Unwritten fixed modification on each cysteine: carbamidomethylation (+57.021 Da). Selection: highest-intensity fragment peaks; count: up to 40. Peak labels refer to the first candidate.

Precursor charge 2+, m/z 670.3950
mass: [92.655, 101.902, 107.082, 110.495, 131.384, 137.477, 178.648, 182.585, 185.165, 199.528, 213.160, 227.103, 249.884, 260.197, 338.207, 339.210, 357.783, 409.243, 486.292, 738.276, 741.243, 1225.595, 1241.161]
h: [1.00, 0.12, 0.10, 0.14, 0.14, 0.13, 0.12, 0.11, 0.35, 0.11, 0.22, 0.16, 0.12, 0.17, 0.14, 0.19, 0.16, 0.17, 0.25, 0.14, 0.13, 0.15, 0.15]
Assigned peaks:
260.197 → y2 +LK
486.292 → y4 +PE
213.160 → b2 +VI
185.165 → a2
Peptide: VIASELGALPELK
Assignment confidence: probable
Modifications: none | Chemical formula: C61H106N14O19 | Matched intensity: 22% | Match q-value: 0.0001 | From protein: Leucine--tRNA ligase, cytoplasmic (LARS1, A0A671UWT6) | Neutral mass: 1338.775 Da | Stretches of unproven order: V1-I2, A3-L9, P10-E11, L12-K13

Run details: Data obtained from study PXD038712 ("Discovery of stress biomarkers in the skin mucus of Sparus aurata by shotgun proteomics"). Origin (species): Sparus aurata. Conditions of this sample: material: skin mucus; treatment: hypoxia. enzyme=trypsin. Spectrometer: Q Exactive.